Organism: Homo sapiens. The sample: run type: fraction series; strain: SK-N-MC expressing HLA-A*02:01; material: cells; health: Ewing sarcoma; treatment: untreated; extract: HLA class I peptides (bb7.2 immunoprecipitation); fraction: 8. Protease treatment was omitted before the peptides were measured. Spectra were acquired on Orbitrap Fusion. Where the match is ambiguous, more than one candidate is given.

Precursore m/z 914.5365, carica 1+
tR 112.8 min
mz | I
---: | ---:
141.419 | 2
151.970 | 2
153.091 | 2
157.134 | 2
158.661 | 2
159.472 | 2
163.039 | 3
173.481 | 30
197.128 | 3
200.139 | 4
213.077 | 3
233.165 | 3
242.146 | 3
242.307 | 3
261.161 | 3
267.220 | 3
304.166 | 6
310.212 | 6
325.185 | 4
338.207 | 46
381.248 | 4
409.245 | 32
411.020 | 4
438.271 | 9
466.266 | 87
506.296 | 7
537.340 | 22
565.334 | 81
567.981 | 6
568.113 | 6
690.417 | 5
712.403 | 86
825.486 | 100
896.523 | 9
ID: [Gln->pyro-Glu]-QLLAGVFLA (near certain, 99%)
Elemental formula: C45H71N9O11 | Monoisotopic mass: 913.5273 Da | Precursor mass error: +2.1 ppm | Matched intensity: 86% | Backbone bonds with an ion: 7 of 8 | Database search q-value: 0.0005 | Source protein: Tenascin (TNC, P24821)
Identified fragments: y5+ = 506.296 | y7+ = 690.417 | b3+ = 338.207 | b4+ = 409.245 | b5+ = 466.266 | b6+ = 565.334 | b7+ = 712.403 | b8+ = 825.486 | a2+ = 197.128 | a3+ = 310.212 | a4+ = 381.248 | a5+ = 438.271 | a6+ = 537.340 | parent-H2O+ = 896.523 | internal FL-CO = 233.165 | internal FL = 261.161 | internal GVF = 304.166